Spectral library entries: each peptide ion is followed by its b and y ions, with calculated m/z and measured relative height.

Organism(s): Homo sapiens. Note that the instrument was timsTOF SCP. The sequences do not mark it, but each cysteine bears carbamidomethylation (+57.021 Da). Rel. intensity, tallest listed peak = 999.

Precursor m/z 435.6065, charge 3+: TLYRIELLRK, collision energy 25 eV
BEGIN PEAKS
> mass:324.1974 | intensity:470 | annotation:b(5) 2+
> mass:386.2580 | intensity:862 | annotation:y(6) 2+
> mass:416.2980 | intensity:196 | annotation:y(3)
> mass:464.3085 | intensity:735 | annotation:y(7) 2+
> mass:534.3035 | intensity:235 | annotation:b(4)
> mass:545.8402 | intensity:607 | annotation:y(8) 2+
> mass:602.3823 | intensity:999 | annotation:y(9) 2+
> mass:647.3875 | intensity:833 | annotation:b(5)
> mass:658.4246 | intensity:470 | annotation:y(5)
> mass:771.5087 | intensity:245 | annotation:y(6)
END PEAKS

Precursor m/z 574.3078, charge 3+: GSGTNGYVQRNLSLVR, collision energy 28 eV
BEGIN PEAKS
> mass:237.6554 | intensity:312 | annotation:y(4) 2+
> mass:274.1874 | intensity:232 | annotation:y(2)
> mass:303.1299 | intensity:194 | annotation:b(4)
> mass:387.2714 | intensity:398 | annotation:y(3)
> mass:417.1729 | intensity:146 | annotation:b(5)
> mass:429.2694 | intensity:302 | annotation:y(7) 2+
> mass:474.3035 | intensity:280 | annotation:y(4)
> mass:493.2987 | intensity:264 | annotation:y(8) 2+
> mass:542.8329 | intensity:426 | annotation:y(9) 2+
> mass:587.3875 | intensity:200 | annotation:y(5)
> mass:624.3646 | intensity:315 | annotation:y(10) 2+
> mass:637.2576 | intensity:38 | annotation:b(7)
> mass:652.8753 | intensity:620 | annotation:y(11) 2+
> mass:701.4304 | intensity:417 | annotation:y(6)
> mass:709.8968 | intensity:999 | annotation:y(12) 2+
> mass:760.4206 | intensity:442 | annotation:y(13) 2+
> mass:788.9313 | intensity:490 | annotation:y(14) 2+
> mass:864.3846 | intensity:67 | annotation:b(9)
END PEAKS

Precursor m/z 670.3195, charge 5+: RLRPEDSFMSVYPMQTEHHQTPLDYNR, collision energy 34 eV
BEGIN PEAKS
> mass:270.1924 | intensity:579 | annotation:b(2)
> mass:340.6718 | intensity:359 | annotation:y(5) 2+
> mass:384.2116 | intensity:552 | annotation:b(6) 2+
> mass:426.2935 | intensity:464 | annotation:b(3)
> mass:427.7276 | intensity:605 | annotation:b(7) 2+
> mass:452.2252 | intensity:280 | annotation:y(3)
> mass:501.2618 | intensity:736 | annotation:b(8) 2+
> mass:503.7513 | intensity:701 | annotation:y(8) 2+
> mass:566.7820 | intensity:508 | annotation:b(9) 2+
> mass:567.2521 | intensity:403 | annotation:y(4)
> mass:572.2807 | intensity:438 | annotation:y(9) 2+
> mass:610.2980 | intensity:999 | annotation:b(10) 2+
> mass:640.8102 | intensity:315 | annotation:y(10) 2+
> mass:659.8323 | intensity:359 | annotation:b(11) 2+
> mass:680.3362 | intensity:377 | annotation:y(5)
> mass:741.3639 | intensity:596 | annotation:b(12) 2+
> mass:755.8553 | intensity:403 | annotation:y(12) 2+
> mass:767.4158 | intensity:158 | annotation:b(6)
> mass:777.3890 | intensity:464 | annotation:y(6)
> mass:819.8846 | intensity:631 | annotation:y(13) 2+
> mass:878.4366 | intensity:272 | annotation:y(7)
> mass:885.4048 | intensity:368 | annotation:y(14) 2+
> mass:933.9312 | intensity:79 | annotation:y(15) 2+
> mass:1006.4952 | intensity:228 | annotation:y(8)
END PEAKS

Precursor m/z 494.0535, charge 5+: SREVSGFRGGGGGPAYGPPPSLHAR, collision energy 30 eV
BEGIN PEAKS
> mass:244.1404 | intensity:223 | annotation:b(2)
> mass:292.1692 | intensity:384 | annotation:y(5) 2+
> mass:340.6956 | intensity:359 | annotation:y(6) 2+
> mass:383.2150 | intensity:231 | annotation:y(3)
> mass:389.2219 | intensity:673 | annotation:y(7) 2+
> mass:437.7483 | intensity:454 | annotation:y(8) 2+
> mass:460.2408 | intensity:355 | annotation:b(8) 2+
> mass:472.2514 | intensity:235 | annotation:b(4)
> mass:496.2990 | intensity:215 | annotation:y(4)
> mass:545.7731 | intensity:281 | annotation:b(11) 2+
> mass:559.2834 | intensity:310 | annotation:b(5)
> mass:574.2838 | intensity:339 | annotation:b(12) 2+
> mass:583.3093 | intensity:111 | annotation:y(11) 2+
> mass:583.3311 | intensity:326 | annotation:y(5)
> mass:602.7945 | intensity:438 | annotation:b(13) 2+
> mass:616.3049 | intensity:194 | annotation:b(6)
> mass:651.3209 | intensity:145 | annotation:b(14) 2+
> mass:680.3839 | intensity:999 | annotation:y(6)
> mass:686.8395 | intensity:210 | annotation:b(15) 2+
> mass:717.3679 | intensity:99 | annotation:y(15) 2+
> mass:763.3734 | intensity:145 | annotation:b(7)
> mass:777.4366 | intensity:326 | annotation:y(7)
> mass:874.4894 | intensity:145 | annotation:y(8)
> mass:931.5108 | intensity:91 | annotation:y(9)
END PEAKS

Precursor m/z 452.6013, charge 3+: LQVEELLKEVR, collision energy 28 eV
BEGIN PEAKS
> mass:242.1499 | intensity:343 | annotation:b(2)
> mass:274.1874 | intensity:518 | annotation:y(2)
> mass:341.2183 | intensity:250 | annotation:b(3)
> mass:403.2299 | intensity:343 | annotation:y(3)
> mass:443.7715 | intensity:275 | annotation:y(7) 2+
> mass:508.2928 | intensity:624 | annotation:y(8) 2+
> mass:531.3250 | intensity:999 | annotation:y(4)
> mass:557.8270 | intensity:593 | annotation:y(9) 2+
> mass:644.4090 | intensity:337 | annotation:y(5)
> mass:757.4930 | intensity:244 | annotation:y(6)
> mass:886.5356 | intensity:162 | annotation:y(7)
> mass:1015.5782 | intensity:400 | annotation:y(8)
END PEAKS

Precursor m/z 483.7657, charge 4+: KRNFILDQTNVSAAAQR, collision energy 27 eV
BEGIN PEAKS
> mass:273.6610 | intensity:458 | annotation:b(4) 2+
> mass:285.2033 | intensity:291 | annotation:b(2)
> mass:302.1641 | intensity:505 | annotation:y(6) 2+
> mass:303.1775 | intensity:268 | annotation:y(2)
> mass:330.2030 | intensity:494 | annotation:b(5) 2+
> mass:374.2146 | intensity:54 | annotation:y(3)
> mass:399.2463 | intensity:172 | annotation:b(3)
> mass:444.2585 | intensity:416 | annotation:b(7) 2+
> mass:445.2518 | intensity:619 | annotation:y(4)
> mass:508.2878 | intensity:285 | annotation:b(8) 2+
> mass:516.2889 | intensity:523 | annotation:y(5)
> mass:546.3147 | intensity:392 | annotation:b(4)
> mass:558.8116 | intensity:678 | annotation:b(9) 2+
> mass:603.3209 | intensity:791 | annotation:y(6)
> mass:615.8331 | intensity:731 | annotation:b(10) 2+
> mass:659.3987 | intensity:470 | annotation:b(5)
> mass:702.3893 | intensity:494 | annotation:y(7)
> mass:772.4828 | intensity:214 | annotation:b(6)
> mass:887.5098 | intensity:392 | annotation:b(7)
> mass:902.4766 | intensity:999 | annotation:y(16) 2+
> mass:1015.5684 | intensity:113 | annotation:b(8)
> mass:1116.6160 | intensity:250 | annotation:b(9)
END PEAKS

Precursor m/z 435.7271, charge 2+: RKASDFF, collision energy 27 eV
BEGIN PEAKS
> mass:285.2033 | intensity:480 | annotation:b(2)
> mass:313.1547 | intensity:368 | annotation:y(2)
> mass:356.2405 | intensity:336 | annotation:b(3)
> mass:443.2725 | intensity:799 | annotation:b(4)
> mass:558.2994 | intensity:999 | annotation:b(5)
> mass:705.3679 | intensity:328 | annotation:b(6)
END PEAKS

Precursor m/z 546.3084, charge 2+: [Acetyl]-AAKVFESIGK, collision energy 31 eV
BEGIN PEAKS
> mass:204.1343 | intensity:818 | annotation:y(2)
> mass:317.2183 | intensity:441 | annotation:y(3)
> mass:404.2504 | intensity:856 | annotation:y(4)
> mass:412.2554 | intensity:999 | annotation:b(4)
> mass:533.2930 | intensity:493 | annotation:y(5)
> mass:559.3239 | intensity:830 | annotation:b(5)
> mass:680.3614 | intensity:791 | annotation:y(6)
> mass:775.3985 | intensity:324 | annotation:b(7)
> mass:779.4298 | intensity:376 | annotation:y(7)
> mass:907.5247 | intensity:324 | annotation:y(8)
END PEAKS

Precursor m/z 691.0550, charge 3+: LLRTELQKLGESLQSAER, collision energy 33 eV
BEGIN PEAKS
> mass:304.1616 | intensity:349 | annotation:y(2)
> mass:375.1987 | intensity:259 | annotation:y(3)
> mass:462.2307 | intensity:265 | annotation:y(4)
> mass:484.3242 | intensity:147 | annotation:b(4)
> mass:491.8058 | intensity:265 | annotation:b(8) 2+
> mass:548.3478 | intensity:999 | annotation:b(9) 2+
> mass:576.8586 | intensity:391 | annotation:b(10) 2+
> mass:590.2892 | intensity:412 | annotation:y(5)
> mass:609.3279 | intensity:496 | annotation:y(11) 2+
> mass:613.3668 | intensity:245 | annotation:b(5)
> mass:641.3799 | intensity:328 | annotation:b(11) 2+
> mass:673.3572 | intensity:517 | annotation:y(12) 2+
> mass:684.8959 | intensity:245 | annotation:b(12) 2+
> mass:703.3734 | intensity:622 | annotation:y(6)
> mass:726.4509 | intensity:210 | annotation:b(6)
> mass:741.4379 | intensity:280 | annotation:b(13) 2+
> mass:790.4053 | intensity:398 | annotation:y(7)
> mass:848.9832 | intensity:398 | annotation:b(15) 2+
> mass:854.5094 | intensity:147 | annotation:b(7)
> mass:919.4479 | intensity:91 | annotation:y(8)
> mass:976.4694 | intensity:300 | annotation:y(9)
> mass:982.6044 | intensity:203 | annotation:b(8)
> mass:1089.5535 | intensity:342 | annotation:y(10)
END PEAKS

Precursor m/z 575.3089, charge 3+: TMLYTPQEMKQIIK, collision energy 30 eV
BEGIN PEAKS
> mass:233.0954 | intensity:502 | annotation:b(2)
> mass:260.1969 | intensity:225 | annotation:y(2)
> mass:346.1795 | intensity:303 | annotation:b(3)
> mass:373.2809 | intensity:230 | annotation:y(3)
> mass:501.3395 | intensity:481 | annotation:y(4)
> mass:509.2428 | intensity:131 | annotation:b(4)
> mass:509.2917 | intensity:298 | annotation:y(8) 2+
> mass:557.8181 | intensity:717 | annotation:y(9) 2+
> mass:608.3419 | intensity:298 | annotation:y(10) 2+
> mass:610.2905 | intensity:350 | annotation:b(5)
> mass:629.4344 | intensity:298 | annotation:y(5)
> mass:689.8736 | intensity:303 | annotation:y(11) 2+
> mass:746.4156 | intensity:999 | annotation:y(12) 2+
> mass:760.4750 | intensity:256 | annotation:y(6)
> mass:811.9359 | intensity:214 | annotation:y(13) 2+
> mass:889.5176 | intensity:225 | annotation:y(7)
> mass:1017.5761 | intensity:319 | annotation:y(8)
> mass:1114.6289 | intensity:125 | annotation:y(9)
END PEAKS

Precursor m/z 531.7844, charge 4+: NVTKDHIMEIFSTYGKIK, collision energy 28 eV
BEGIN PEAKS
> mass:214.1186 | intensity:110 | annotation:b(2)
> mass:223.1603 | intensity:46 | annotation:y(4) 2+
> mass:260.1969 | intensity:196 | annotation:y(2)
> mass:304.6920 | intensity:180 | annotation:y(5) 2+
> mass:315.1663 | intensity:110 | annotation:b(3)
> mass:348.1772 | intensity:165 | annotation:b(6) 2+
> mass:355.2158 | intensity:107 | annotation:y(6) 2+
> mass:388.2918 | intensity:161 | annotation:y(3)
> mass:398.7318 | intensity:79 | annotation:y(7) 2+
> mass:404.7192 | intensity:246 | annotation:b(7) 2+
> mass:443.2613 | intensity:54 | annotation:b(4)
> mass:445.3133 | intensity:999 | annotation:y(4)
> mass:470.2395 | intensity:494 | annotation:b(8) 2+
> mass:472.2660 | intensity:18 | annotation:y(8) 2+
> mass:528.8080 | intensity:40 | annotation:y(9) 2+
> mass:534.7607 | intensity:832 | annotation:b(9) 2+
> mass:558.2882 | intensity:160 | annotation:b(5)
> mass:591.3028 | intensity:372 | annotation:b(10) 2+
> mass:593.3293 | intensity:51 | annotation:y(10) 2+
> mass:608.3766 | intensity:522 | annotation:y(5)
> mass:658.8496 | intensity:74 | annotation:y(11) 2+
> mass:664.8370 | intensity:96 | annotation:b(11) 2+
> mass:695.3471 | intensity:404 | annotation:b(6)
> mass:708.3530 | intensity:117 | annotation:b(12) 2+
> mass:709.4243 | intensity:545 | annotation:y(6)
> mass:758.8768 | intensity:34 | annotation:b(13) 2+
> mass:783.9211 | intensity:65 | annotation:y(13) 2+
> mass:796.4564 | intensity:398 | annotation:y(7)
> mass:808.4312 | intensity:170 | annotation:b(7)
> mass:840.4085 | intensity:36 | annotation:b(14) 2+
> mass:841.4346 | intensity:54 | annotation:y(14) 2+
> mass:905.4820 | intensity:54 | annotation:y(15) 2+
> mass:939.4717 | intensity:50 | annotation:b(8)
> mass:943.5247 | intensity:202 | annotation:y(8)
> mass:956.0059 | intensity:34 | annotation:y(16) 2+
> mass:1005.5400 | intensity:19 | annotation:y(17) 2+
> mass:1056.6088 | intensity:41 | annotation:y(9)
> mass:1068.5143 | intensity:156 | annotation:b(9)
> mass:1181.5983 | intensity:37 | annotation:b(10)
> mass:1185.6514 | intensity:61 | annotation:y(10)
> mass:1316.6919 | intensity:16 | annotation:y(11)
> mass:1429.7760 | intensity:18 | annotation:y(12)
END PEAKS